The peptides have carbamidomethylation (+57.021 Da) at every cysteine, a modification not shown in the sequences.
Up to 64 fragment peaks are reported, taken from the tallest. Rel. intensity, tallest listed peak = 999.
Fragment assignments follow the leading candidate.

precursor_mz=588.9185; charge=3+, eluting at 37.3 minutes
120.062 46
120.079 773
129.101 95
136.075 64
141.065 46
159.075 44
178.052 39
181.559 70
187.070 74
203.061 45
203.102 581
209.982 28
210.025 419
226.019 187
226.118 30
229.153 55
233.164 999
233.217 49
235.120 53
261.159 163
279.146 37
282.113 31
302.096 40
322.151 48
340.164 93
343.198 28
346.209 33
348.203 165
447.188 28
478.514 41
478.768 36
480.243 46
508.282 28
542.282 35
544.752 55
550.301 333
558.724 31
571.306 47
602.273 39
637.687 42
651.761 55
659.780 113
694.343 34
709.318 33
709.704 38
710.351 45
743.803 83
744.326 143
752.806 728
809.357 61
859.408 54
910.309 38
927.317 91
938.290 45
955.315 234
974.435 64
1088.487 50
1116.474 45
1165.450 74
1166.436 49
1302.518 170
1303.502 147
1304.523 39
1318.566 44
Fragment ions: 203.10 = y2 +PS; 340.16 = y3 +H; 550.30 = y5 +PL; 859.41 = y8 +DGH; 974.44 = y9 +D; 1088.49 = y10 +N; 544.75 = y10^2; 659.78 = y12^2 +DD; 752.81 = y14^2 +GE; 809.36 = y15^2 +I; 261.16 = b2 +FI; 322.15 = y3-H2O; 743.80 = y14-H2O^2; 233.16 = a2; 235.12 = int HP; 348.20 = int HPL; 120.08 = immonium F
Best hit: FIGEDDNDDGHPLHPS 0.99
Formula: C75H105N21O29 | Monoisotopic mass: 1763.7387 Da | Matched intensity: 58% | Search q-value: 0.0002 | From protein: Proline-rich protein 27 (PRR27, Q6MZM9) | Order not shown by the fragments: G3-E4, D9-H11, P12-L13, P15-S16

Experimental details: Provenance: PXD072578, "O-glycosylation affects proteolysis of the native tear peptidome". Organism(s): Homo sapiens. The sample: material: tear fluid; extract: endogenous peptides (10 kDa filtrate). Note that the peptides were measured with no protease digestion. Instrument: Orbitrap Eclipse, HCD.